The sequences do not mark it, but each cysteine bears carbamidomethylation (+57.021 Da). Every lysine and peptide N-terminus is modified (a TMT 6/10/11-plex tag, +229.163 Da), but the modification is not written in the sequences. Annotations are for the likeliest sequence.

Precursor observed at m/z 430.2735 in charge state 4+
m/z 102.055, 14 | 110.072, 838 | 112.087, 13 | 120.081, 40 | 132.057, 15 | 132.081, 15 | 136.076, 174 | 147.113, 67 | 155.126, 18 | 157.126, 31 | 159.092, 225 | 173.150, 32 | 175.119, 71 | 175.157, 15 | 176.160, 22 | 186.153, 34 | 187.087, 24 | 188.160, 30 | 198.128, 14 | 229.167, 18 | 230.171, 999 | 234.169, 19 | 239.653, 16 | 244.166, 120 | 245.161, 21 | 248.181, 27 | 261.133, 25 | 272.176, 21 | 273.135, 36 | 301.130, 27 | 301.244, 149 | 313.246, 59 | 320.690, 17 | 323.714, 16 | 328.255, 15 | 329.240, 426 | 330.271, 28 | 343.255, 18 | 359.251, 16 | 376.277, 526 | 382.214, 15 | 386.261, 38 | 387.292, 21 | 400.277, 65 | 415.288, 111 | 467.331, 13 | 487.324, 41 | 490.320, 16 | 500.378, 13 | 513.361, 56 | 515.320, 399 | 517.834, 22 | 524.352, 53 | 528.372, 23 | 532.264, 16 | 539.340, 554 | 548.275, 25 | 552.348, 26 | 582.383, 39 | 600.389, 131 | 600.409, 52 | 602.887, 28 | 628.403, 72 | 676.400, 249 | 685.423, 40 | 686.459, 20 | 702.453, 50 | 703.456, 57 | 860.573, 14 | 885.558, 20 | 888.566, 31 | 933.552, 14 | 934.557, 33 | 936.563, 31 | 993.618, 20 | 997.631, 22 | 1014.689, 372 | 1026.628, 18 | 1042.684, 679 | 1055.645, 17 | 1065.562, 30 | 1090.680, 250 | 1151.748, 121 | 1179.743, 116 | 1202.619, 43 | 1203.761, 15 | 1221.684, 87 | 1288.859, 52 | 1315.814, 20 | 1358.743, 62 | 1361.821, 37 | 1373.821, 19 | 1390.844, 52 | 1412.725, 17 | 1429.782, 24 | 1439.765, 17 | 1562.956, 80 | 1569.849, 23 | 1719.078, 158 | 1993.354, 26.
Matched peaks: {"110.072": "Imm-H", "136.076": "Imm-Y", "159.092": "Imm-W", "230.171": "whole tag", "273.135": "int HY-28", "301.130": "int HY", "301.244": "a1", "329.240": "b1", "359.251": "y1-17", "376.277": "y1", "387.292": "int GK-28", "415.288": "int GK", "487.324": "a2", "515.320": "b2", "528.372": "int LGK", "539.340": "y2", "552.348": "int GKH", "600.409": "a3", "628.403": "b3", "676.400": "y3", "685.423": "b4", "1014.689": "a5", "1042.684": "b5", "1090.680": "y5", "1151.748": "a6", "1179.743": "b6", "1203.761": "y6"}
Peptide matches:
- VWLGKHYK - 99%
Molecular formula: C75[13C]12H135N16[15N]3O16 | Precursor mass error: +0.1 ppm | Share of listed intensity explained: 72% | Cleavages seen: 7 of 7 | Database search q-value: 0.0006 | Source protein: SWI/SNF complex subunit SMARCC1 (SMARCC1, Q92922)

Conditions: The specimen is from Homo sapiens. Sample conditions: strain: iPSC line with NKX2-1 GFP and SFTPC tdTomato reporters; material: iPSC-derived alveolar epithelial type 2 cells; genotype: doxycycline-inducible KRAS G12D in AAVS1; extract: whole proteome; tmt mix: doxycycline vs vehicle. Proteins were subjected to digestion with trypsin. Mass spectrometer used: Q Exactive HF-X. Fragment peaks have been charge-reduced to 1+ wherever their charge could be determined.